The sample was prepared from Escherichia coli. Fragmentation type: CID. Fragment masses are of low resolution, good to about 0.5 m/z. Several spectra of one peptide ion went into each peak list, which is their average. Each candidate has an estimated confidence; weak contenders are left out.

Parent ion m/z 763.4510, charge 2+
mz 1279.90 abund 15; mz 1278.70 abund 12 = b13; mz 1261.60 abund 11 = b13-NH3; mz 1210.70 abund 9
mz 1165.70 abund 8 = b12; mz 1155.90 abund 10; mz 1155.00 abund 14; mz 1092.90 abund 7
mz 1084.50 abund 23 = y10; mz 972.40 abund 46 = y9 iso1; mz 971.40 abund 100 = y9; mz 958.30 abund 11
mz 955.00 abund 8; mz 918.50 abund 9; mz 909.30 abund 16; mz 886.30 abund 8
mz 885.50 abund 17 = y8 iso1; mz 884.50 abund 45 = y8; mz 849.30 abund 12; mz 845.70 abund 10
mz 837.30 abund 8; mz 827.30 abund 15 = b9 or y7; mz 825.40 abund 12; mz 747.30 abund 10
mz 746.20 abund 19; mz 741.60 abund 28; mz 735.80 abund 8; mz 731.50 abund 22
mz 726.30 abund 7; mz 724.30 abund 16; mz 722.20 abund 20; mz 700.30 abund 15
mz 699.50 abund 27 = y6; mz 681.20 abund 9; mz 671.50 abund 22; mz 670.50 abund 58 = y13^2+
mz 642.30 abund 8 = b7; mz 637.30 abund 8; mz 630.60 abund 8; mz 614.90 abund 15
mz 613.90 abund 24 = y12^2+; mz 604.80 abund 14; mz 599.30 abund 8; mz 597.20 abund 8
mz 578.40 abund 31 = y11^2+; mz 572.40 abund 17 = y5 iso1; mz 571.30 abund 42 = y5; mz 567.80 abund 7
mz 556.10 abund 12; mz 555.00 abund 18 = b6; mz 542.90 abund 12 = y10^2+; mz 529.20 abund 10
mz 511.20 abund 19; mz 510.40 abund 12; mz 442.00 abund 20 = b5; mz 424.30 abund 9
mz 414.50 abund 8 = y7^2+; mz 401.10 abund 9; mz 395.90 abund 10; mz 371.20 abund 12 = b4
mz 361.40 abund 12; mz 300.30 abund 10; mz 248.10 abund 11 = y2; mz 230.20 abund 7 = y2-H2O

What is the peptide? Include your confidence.
ADLAAISGQKPLITK, 99%

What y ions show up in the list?
y2, y5, y6, y7, y8, y9, y10, y11, y12 and y13.

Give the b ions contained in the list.
b4, b5, b6, b7, b12 and b13.

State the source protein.
Large ribosomal subunit protein uL5 (rplE, P62399), residues 55 to 69.

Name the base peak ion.
m/z 971.40 is labelled y9, which refers to the last 9 residues (SGQKPLITK), charge 1+.